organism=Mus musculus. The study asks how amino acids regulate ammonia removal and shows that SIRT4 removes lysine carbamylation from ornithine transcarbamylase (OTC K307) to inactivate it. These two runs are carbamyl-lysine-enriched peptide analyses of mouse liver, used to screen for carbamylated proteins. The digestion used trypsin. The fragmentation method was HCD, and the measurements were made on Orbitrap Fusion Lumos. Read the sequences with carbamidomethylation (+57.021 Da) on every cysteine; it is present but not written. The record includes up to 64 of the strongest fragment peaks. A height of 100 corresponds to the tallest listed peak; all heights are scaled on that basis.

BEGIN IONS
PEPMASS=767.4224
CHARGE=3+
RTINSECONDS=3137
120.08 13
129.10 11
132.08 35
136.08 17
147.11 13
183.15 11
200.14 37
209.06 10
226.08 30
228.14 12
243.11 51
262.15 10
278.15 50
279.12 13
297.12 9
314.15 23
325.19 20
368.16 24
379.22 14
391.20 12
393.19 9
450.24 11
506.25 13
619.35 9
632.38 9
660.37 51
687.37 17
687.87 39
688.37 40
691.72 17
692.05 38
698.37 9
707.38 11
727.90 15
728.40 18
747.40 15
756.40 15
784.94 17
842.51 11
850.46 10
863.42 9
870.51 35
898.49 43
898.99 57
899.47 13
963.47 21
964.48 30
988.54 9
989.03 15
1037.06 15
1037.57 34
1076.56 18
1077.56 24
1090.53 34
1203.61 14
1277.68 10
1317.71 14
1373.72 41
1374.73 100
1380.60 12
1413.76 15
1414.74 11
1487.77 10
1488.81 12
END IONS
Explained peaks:
ion	m/z
y1 +K	147.11
y2 +M	278.15
y3 +D	393.19
y5 +LI	619.35
y6 +H	756.40
y9 +GNY	1090.53
y10 +I	1203.61
y12 +PI	1413.76
y12++	707.38
y18++	988.54
y19++ +P	1037.06
b2 +NL	228.14
b3 +P	325.19
b20++	1077.56
y1-H2O	129.10
y12-H2O++	698.37
a2	200.14
internal-PPGPT	450.24
immonium Y	136.08
y18++ isotope	989.03
y19++ isotope	1037.57
Match: NLPPGPTPLPIIGNYHLIDMK
Estimated probability: 99%
Modifications: none; Chemical formula: C107H170N26O28S; Theoretical neutral mass: 2299.2399 Da; Error: +2.4 ppm; Matched intensity: 28%; Precursor neutral mass: 2299.245 Da; Order not shown by the fragments: N1-L2, P4-L9, P10-I11, G13-Y15